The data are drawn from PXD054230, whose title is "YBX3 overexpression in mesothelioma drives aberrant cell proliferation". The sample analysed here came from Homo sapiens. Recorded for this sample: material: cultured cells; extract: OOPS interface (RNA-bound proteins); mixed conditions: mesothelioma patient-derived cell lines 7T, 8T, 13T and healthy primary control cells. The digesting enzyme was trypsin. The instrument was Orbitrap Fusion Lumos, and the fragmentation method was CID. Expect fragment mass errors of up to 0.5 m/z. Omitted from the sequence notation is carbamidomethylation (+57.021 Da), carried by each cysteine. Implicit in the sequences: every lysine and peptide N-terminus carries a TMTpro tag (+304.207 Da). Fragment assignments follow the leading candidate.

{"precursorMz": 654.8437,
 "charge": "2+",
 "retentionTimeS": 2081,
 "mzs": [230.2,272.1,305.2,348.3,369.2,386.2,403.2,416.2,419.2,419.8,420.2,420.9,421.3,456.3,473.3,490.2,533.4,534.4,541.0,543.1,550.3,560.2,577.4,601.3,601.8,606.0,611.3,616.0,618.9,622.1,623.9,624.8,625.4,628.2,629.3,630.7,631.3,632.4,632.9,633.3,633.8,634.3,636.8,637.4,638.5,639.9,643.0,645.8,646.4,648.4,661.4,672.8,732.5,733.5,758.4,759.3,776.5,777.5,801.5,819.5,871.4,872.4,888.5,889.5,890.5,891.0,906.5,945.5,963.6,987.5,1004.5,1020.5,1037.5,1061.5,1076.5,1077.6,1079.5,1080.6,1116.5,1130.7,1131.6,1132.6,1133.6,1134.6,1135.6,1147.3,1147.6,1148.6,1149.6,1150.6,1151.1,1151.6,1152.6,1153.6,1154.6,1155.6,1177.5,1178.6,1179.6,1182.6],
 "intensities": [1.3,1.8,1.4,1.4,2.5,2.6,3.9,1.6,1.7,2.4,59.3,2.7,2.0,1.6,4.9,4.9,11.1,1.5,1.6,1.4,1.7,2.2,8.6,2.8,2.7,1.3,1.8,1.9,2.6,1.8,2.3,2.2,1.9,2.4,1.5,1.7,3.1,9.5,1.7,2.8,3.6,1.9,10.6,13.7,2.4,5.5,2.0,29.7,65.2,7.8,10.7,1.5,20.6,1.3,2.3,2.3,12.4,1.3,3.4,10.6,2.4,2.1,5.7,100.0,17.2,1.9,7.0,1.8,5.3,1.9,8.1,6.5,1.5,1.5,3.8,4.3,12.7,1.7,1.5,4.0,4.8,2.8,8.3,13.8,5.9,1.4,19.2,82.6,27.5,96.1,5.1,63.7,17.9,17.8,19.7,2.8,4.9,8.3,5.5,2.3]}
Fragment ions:
ion	m/z
y4-NH3	386.2
y4	403.2
b1	420.2
y5-NH3	473.3
y5	490.2
b2	533.4
b2 isotope	534.4
y6-NH3	560.2
y6	577.4
y7-NH3	631.3
precursor-H2O 2+	645.8
y7	648.4
b3	661.4
b4	732.5
b4 isotope	733.5
y8-H2O	758.4
y8-NH3	759.3
y8	776.5
y8 isotope	777.5
b5-H2O	801.5
b5	819.5
y9-H2O	871.4
b6-H2O	888.5
y9	889.5
y9 isotope	890.5
b6	906.5
b7	963.6
b8	1020.5
b9	1134.6
b9 isotope	1135.6
Possible sequences:
- DLQASSGGNR	0.99
Modifications: only the fixed ones | Elemental formula: C46[13C]7H90N16[15N]2O20 | Calculated monoisotopic mass: 1307.6754 Da | Mass error: -2.0 ppm | Protein match: Extracellular sulfatase Sulf-1 (SULF1, Q8IWU6) | Residues: 586-595 | Protein's organism: Homo sapiens | Neutral mass: 1307.673 Da | Residues whose order the peaks leave open: none